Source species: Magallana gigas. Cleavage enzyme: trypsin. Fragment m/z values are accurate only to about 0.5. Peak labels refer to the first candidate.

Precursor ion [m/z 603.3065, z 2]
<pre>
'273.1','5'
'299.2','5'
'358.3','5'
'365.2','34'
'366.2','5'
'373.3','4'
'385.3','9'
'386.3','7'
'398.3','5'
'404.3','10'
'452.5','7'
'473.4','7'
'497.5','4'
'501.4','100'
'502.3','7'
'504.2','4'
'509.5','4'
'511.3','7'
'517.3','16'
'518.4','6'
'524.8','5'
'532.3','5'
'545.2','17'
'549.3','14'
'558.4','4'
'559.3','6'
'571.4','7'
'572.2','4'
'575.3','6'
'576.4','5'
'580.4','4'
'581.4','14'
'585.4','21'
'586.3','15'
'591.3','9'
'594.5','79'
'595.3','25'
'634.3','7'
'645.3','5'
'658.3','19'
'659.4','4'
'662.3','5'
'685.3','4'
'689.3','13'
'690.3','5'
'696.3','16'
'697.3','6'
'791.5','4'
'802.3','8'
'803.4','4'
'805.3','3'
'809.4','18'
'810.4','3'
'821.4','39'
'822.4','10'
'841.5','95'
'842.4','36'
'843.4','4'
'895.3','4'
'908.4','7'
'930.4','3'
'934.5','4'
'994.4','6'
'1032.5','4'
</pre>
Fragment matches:
404.3 → y3
517.3 → y4
841.5 → y7
501.4 → y8++
365.2 → b3
689.3 → b6
802.3 → b7
930.4 → b8
594.5 → parent-H2O++
366.2 → b3 13C
518.4 → y4 13C
690.3 → b6 13C
803.4 → b7 13C
842.4 → y7 13C
Proposed peptide: GFC(+57.02)PNIIQTR - secure
PTMs: carbamidomethylation on C3
Elemental formula: C52H84N16O15S
Calculated mass: 1204.6023 Da
Precursor mass error: -3.2 ppm
Explained intensity: 50%
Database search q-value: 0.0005
Protein: G-protein coupled receptor 133 (A0A8W8NH01)
Position in protein: 126-135
Protein's organism: Magallana gigas
Measured neutral mass: 1204.598 Da
Stretches of unproven order: G1-F2, P4-I6, T9-R10